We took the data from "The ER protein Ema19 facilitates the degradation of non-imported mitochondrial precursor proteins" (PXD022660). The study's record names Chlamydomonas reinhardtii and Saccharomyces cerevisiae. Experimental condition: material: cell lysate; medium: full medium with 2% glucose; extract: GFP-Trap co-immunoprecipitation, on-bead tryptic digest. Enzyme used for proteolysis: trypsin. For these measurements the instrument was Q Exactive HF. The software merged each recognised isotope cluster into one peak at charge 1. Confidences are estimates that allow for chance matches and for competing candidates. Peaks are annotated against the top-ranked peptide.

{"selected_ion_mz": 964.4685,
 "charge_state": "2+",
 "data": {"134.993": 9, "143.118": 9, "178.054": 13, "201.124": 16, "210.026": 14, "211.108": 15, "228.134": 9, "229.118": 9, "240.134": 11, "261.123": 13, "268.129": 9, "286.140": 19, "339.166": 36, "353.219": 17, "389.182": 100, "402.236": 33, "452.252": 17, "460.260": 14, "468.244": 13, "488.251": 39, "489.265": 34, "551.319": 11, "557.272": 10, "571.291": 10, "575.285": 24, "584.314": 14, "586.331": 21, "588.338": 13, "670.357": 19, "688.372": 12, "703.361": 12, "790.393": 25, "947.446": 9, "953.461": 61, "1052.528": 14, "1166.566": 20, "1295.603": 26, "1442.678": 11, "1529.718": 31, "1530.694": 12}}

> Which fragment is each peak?
y4 (402.236); y5 +S (489.265); y6 +V (588.338); y7 +D (703.361); y8 +S (790.393); y9 +Y (953.461); y10 +V (1052.528); y11 +N (1166.566); y12 +E (1295.603); y13 +F (1442.678); y14 +S (1529.718); b2 +EV (229.118); b3 +G (286.140); b2-H2O (211.108); b3-H2O (268.129); b5-H2O (468.244); a2 (201.124)

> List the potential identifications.
EVGISFENVYSDVSPTGK
Estimated confidence: very high, 99%

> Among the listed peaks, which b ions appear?
b2 and b3.

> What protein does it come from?
Copper-transporting ATPase (CCC2, P38995, Saccharomyces cerevisiae), residues 800 to 817.

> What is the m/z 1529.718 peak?
The signal at m/z 1529.718 is annotated y14: the last 14 residues (SFENVYSDVSPTGK), charge 1+.